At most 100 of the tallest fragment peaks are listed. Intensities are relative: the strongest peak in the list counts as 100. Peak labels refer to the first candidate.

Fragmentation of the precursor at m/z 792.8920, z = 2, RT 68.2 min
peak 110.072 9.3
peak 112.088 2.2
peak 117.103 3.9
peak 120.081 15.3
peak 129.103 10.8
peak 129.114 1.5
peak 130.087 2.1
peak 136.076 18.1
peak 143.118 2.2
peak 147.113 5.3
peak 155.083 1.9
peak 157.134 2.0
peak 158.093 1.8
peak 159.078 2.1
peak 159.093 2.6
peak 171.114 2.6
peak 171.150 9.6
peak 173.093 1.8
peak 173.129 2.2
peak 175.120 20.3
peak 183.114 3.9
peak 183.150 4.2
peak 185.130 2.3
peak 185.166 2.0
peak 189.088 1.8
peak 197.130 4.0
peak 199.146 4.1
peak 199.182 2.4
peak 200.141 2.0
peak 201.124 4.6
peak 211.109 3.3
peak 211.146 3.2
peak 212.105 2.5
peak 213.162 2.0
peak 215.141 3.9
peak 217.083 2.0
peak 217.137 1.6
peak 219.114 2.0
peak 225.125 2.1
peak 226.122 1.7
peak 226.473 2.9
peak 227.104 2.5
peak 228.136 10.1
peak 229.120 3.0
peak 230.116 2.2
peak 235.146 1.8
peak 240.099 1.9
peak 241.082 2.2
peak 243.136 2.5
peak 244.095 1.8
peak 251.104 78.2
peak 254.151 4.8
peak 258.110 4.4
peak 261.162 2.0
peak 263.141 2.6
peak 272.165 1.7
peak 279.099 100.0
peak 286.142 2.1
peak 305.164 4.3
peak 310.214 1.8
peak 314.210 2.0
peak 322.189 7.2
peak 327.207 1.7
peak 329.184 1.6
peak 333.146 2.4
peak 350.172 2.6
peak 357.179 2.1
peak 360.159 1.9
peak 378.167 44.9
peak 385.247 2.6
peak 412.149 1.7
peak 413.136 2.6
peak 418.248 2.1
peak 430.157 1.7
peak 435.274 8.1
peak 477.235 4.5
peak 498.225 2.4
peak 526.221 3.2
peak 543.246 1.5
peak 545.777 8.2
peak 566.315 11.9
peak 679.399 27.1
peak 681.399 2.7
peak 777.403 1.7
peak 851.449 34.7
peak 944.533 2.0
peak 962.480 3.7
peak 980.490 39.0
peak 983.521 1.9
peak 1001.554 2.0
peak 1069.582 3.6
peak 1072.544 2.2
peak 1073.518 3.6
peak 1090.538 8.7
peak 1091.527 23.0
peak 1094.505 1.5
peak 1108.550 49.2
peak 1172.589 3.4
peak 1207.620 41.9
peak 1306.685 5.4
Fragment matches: 175.12 [y1] | 322.19 [y2] | 435.27 [y3] | 566.32 [y4] | 679.40 [y5] | 851.45 [y7] | 980.49 [y8] | 1108.55 [y9] | 1207.62 [y10] | 1306.69 [y11] | 279.10 [b2] | 378.17 [b3] | 477.24 [b4] | 158.09 [y1-NH3] | 305.16 [y2-NH3] | 418.25 [y3-NH3] | 777.40 [y6-NH3] | 962.48 [y8-H2O] | 1090.54 [y9-H2O] | 1091.53 [y9-NH3] | 545.78 [y9-H2O^2] | 360.16 [b3-H2O] | 251.10 [a2] | 350.17 [a3] | 171.15 [int. VV-CO] | 199.15 [int. VV] | 200.14 [int. VQ-CO] | 201.12 [int. DI-CO] | 228.14 [int. VQ] | 229.12 [int. DI] | 230.12 [int. QE-CO] | 235.15 [int. YV-CO] | 240.10 [int. QE-H2O] | 258.11 [int. QE] | 261.16 [int. LF] | 263.14 [int. YV] | 286.14 [int. GDI] | 327.21 [int. VVQ] | 357.18 [int. VQE] | 430.16 [int. QEGD] | 112.09 [imm R-NH3] | 120.08 [imm F] | 129.11 [imm R] | 136.08 [imm Y]
Proposed sequence: DYVVQEGDIMLFR 0.99
Modifications: none
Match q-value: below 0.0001
Precursor neutral mass: 1583.769 Da
Residues whose order the peaks leave open: D1-Y2, G7-D8

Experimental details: Proteins were cut into peptides with trypsin. Ion dissociation was performed by HCD.